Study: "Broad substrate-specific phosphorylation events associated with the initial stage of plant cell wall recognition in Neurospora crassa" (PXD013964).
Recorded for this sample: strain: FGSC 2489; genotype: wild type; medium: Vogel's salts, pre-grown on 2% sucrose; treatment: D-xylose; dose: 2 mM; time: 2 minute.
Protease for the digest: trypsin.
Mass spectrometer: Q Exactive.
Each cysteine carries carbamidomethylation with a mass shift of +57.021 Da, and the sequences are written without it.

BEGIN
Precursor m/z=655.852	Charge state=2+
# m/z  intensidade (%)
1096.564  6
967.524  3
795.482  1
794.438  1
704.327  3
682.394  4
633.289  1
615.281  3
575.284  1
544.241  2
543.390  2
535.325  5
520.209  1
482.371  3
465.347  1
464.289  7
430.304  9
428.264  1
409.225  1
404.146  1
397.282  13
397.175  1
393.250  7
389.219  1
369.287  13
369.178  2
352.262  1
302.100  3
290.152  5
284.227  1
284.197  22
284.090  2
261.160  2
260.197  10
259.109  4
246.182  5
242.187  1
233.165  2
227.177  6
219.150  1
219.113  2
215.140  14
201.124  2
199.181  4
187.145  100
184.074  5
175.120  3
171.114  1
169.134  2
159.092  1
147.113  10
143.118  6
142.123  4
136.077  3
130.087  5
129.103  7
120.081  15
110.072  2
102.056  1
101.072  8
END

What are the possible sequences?
TIEGDLFAAFVK (0.99)

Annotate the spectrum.
* 187.145 = a2
* 120.081 = F immonium
* 215.140 = b2
* 147.113 = y1
* 464.289 = y4
* 129.103 = y1-H2O
* 393.250 = y3
* 1096.564 = y10
* 130.087 = y1-NH3
* 290.152 = internal-FAA
* 535.325 = y5
* 246.182 = y2
* 682.394 = y6
* 967.524 = y9
* 302.100 = internal-EGD
* 219.113 = internal-FA
* 233.165 = internal-LF-CO
* 261.160 = internal-LF
* 284.090 = internal-EGD-H2O
* 102.056 = E immonium
* 795.482 = y7
* 389.219 = internal-AAFV

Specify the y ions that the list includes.
y1, y2, y3, y4, y5, y6, y7, y9 and y10.